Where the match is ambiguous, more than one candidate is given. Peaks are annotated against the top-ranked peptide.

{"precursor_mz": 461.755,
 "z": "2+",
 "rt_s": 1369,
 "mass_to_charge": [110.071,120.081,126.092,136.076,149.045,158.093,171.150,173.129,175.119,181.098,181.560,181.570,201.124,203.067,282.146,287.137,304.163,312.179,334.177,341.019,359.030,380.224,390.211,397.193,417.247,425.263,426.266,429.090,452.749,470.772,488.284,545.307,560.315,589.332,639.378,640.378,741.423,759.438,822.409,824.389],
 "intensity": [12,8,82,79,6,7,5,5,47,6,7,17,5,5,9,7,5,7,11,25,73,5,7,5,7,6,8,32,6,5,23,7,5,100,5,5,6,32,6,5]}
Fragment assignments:
ion	m/z
y(1) +R	175.12
y(2) +E	304.16
y(3) +L	417.25
y(4) +A	488.28
y(5) +T	589.33
y(6) +K(+42.01)	759.44
y(6)++	380.22
b(2) +YK(+42.01)	334.18
y(1)-NH3	158.09
y(2)-NH3	287.14
y(6)-H2O	741.42
p-H2O++	452.75
immonium K(ac)-NH3	126.09
immonium Y	136.08
Proposed sequence: YK(+42.01)TALER
Match probability: 99%
Alternatives: -
Mods: acetylation on K2
Formula: C41H67N11O13
Theoretical neutral mass: 921.4920 Da
Intensity explained: 59%
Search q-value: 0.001
Protein match: Paxillin-like protein 1 (PXL1, P36166)
Location: 19-25
Species: Saccharomyces cerevisiae

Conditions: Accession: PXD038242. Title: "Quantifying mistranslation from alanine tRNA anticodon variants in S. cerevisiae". The analysed material came from Saccharomyces cerevisiae. The study measures how much alanine is wrongly incorporated into yeast proteins when cells express one of 57 alanine tRNAs with altered anticodons. Each strain carries a single-copy plasmid with one tRNA variant under doxycycline induction, and the proteome is analysed by LC-MS/MS to detect substitutions of the codon-specified amino acid by alanine. Sample details: material: cells; medium: medium lacking leucine and uracil. Protein digestion was performed with trypsin. Instrument: Orbitrap Eclipse; fragmentation: HCD.